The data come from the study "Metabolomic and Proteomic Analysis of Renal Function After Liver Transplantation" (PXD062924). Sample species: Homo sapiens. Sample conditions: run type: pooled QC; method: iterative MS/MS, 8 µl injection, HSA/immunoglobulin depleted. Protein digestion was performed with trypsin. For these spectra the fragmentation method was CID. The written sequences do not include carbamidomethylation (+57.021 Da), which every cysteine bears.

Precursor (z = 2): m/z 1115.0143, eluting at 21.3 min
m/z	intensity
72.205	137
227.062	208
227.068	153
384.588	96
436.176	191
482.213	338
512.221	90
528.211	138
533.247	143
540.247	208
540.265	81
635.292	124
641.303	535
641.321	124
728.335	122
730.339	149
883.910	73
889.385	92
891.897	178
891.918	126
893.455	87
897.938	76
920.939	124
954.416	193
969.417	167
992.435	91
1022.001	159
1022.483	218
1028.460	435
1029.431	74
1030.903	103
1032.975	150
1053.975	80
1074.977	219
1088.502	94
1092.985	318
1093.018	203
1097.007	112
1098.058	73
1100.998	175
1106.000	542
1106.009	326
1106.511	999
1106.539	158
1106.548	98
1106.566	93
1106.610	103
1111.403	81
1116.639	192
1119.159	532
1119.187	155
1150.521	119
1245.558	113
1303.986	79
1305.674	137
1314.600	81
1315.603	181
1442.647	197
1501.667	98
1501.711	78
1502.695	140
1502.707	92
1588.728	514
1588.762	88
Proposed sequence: EGFGHLSPTGTTEFWLGNEK with a sodium ion in place of a proton (+21.982 Da); the site is not settled (very weak)
Precursor neutral mass: 2228.014 Da
What each peak is: 528.21 (b5), 641.30 (b6), 728.34 (b7), 891.92 (b16(2+)), 893.46 (y7), 1022.00 (y18(2+)), 1032.98 (b19-H2O(2+)), 1106.01 (prec-H2O(2+)), 1106.51 (prec-NH3(2+)), 1501.71 (y13), 1502.71 (y13 isotope), 1588.73 (y14)